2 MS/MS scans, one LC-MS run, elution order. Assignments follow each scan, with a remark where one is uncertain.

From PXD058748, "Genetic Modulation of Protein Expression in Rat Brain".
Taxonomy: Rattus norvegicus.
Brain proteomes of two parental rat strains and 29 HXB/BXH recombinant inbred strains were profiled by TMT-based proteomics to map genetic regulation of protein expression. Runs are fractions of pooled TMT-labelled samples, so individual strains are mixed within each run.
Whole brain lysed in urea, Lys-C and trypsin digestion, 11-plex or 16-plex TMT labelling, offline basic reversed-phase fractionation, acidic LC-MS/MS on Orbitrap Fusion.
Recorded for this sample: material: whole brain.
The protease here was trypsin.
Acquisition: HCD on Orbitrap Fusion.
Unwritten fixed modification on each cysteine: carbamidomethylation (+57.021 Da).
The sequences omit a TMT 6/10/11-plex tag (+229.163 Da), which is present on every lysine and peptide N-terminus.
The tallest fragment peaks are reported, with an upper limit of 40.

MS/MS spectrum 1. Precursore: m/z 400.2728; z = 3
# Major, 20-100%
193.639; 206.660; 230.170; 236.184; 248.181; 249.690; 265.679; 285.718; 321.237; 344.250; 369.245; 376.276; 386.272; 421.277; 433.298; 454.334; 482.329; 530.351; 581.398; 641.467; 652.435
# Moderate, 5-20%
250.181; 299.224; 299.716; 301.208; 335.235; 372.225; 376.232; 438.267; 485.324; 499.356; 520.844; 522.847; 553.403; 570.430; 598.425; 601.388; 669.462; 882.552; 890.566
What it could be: unassigned

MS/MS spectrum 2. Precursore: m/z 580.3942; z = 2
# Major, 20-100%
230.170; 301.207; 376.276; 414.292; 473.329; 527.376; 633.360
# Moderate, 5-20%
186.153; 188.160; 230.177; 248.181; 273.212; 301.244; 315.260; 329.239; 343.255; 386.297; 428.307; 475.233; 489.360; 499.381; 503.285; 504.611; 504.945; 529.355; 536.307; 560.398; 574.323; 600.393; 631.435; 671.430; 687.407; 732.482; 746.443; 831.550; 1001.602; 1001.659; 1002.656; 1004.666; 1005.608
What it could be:
1) VVTAALK [0.90]
Explained peaks: 230.170 [intact tag], 301.244 [a1], 329.239 [b1], 376.276 [y1], 428.307 [b2], 489.360 [y2], 529.355 [b3], 560.398 [y3], 600.393 [b4], 631.435 [y4], 671.430 [b5], 732.482 [y5], 831.550 [y6]